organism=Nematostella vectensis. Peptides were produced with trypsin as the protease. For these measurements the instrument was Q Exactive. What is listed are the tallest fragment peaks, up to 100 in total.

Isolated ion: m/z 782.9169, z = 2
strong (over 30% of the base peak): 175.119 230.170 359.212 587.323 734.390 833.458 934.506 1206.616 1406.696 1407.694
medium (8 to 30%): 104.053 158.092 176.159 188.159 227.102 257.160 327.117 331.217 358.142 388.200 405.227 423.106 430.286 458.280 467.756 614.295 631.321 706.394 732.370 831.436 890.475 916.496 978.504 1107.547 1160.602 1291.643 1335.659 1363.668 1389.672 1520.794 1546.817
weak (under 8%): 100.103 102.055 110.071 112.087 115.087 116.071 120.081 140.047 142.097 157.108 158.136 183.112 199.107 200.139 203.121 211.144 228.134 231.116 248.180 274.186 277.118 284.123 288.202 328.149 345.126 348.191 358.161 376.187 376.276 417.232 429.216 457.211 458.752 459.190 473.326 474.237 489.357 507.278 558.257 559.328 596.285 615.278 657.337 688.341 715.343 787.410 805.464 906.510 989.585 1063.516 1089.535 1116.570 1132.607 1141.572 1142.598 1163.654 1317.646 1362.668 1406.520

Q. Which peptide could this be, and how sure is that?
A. (tmt)-EVEFVTPEMVR
Conf.: 0.99

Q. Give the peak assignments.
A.
175.119: y1
274.186: y2
405.227: y3
631.321: y5
732.370: y6
831.436: y7
978.504: y8
1107.547: y9
1206.616: y10
359.212: b1
458.280: b2
587.323: b3
734.390: b4
833.458: b5
934.506: b6
1160.602: b8
1291.643: b9
157.108: y1-H2O
158.092: y1-NH3
257.160: y2-NH3
388.200: y3-NH3
614.295: y5-NH3
715.343: y6-NH3
1089.535: y9-H2O
916.496: b6-H2O
1142.598: b8-H2O
331.217: a1
430.286: a2
559.328: a3
706.394: a4
805.464: a5
906.510: a6
1132.607: a8
199.107: int. TP
203.121: int. MV-CO
227.102: int. PE
231.116: int. MV
277.118: int. EF
328.149: int. TPE
348.191: int. FVT
358.142: int. PEM
376.187: int. VEF
457.211: int. PEMV
459.190: int. TPEM
102.055: Imm-E
104.053: Imm-M
112.087: Imm-R-NH3
120.081: Imm-F
230.170: whole tag